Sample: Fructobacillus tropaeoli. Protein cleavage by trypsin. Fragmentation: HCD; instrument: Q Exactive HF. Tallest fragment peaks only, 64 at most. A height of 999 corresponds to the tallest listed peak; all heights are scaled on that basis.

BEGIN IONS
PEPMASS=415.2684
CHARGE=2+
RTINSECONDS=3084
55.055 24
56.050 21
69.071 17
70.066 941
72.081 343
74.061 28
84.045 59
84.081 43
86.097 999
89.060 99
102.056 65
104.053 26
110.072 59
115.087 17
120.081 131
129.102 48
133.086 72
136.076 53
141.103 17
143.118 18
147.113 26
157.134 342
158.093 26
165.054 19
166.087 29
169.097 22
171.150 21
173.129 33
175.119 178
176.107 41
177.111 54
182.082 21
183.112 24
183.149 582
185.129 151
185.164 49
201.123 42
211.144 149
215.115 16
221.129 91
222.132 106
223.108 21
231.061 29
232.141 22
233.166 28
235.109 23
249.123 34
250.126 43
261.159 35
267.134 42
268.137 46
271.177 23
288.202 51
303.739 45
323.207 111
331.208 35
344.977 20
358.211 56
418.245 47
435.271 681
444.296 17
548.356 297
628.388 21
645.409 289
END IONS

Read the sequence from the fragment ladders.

For precursor m/z 415.2684 and charge 2+: neutral mass 828.522 Da.

y ladder, read from the C-terminal end, beginning with water plus a proton (19.018):
y1 175.119: +156.101 = R
y2 288.202: +113.083 = L/I
y3 435.271: +147.069 = F
y4 548.356: +113.085 = L/I
y5 645.409: +97.053 = P
Last y ion to whole peptide (MH+): 184.12 = possibly A + L/I

So far the sequence reads <184.12>PLFLR, with masses in place of the unread parts. Each L may be isoleucine.

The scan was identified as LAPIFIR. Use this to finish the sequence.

- LA: calculated 184.121, observed 184.12
Calculated mass 828.522 Da; observed 828.522 Da.

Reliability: very high
Annotation: [(175.119, "y(1) +R"), (288.202, "y(2) +I"), (435.271, "y(3) +F"), (548.356, "y(4) +I"), (645.409, "y(5) +P"), (323.207, "y(5)²⁺"), (185.129, "b(2) +LA"), (158.093, "y(1)-NH3"), (271.177, "y(2)-NH3"), (418.245, "y(3)-NH3"), (628.388, "y(5)-NH3"), (157.134, "a(2)"), (141.103, "int AP-CO"), (169.097, "int AP"), (183.149, "int PI-CO"), (211.144, "int PI"), (233.166, "int IF-CO"), (261.159, "int IF"), (358.211, "int PIF"), (70.066, "imm P"), (86.097, "imm L/I"), (120.081, "imm F")]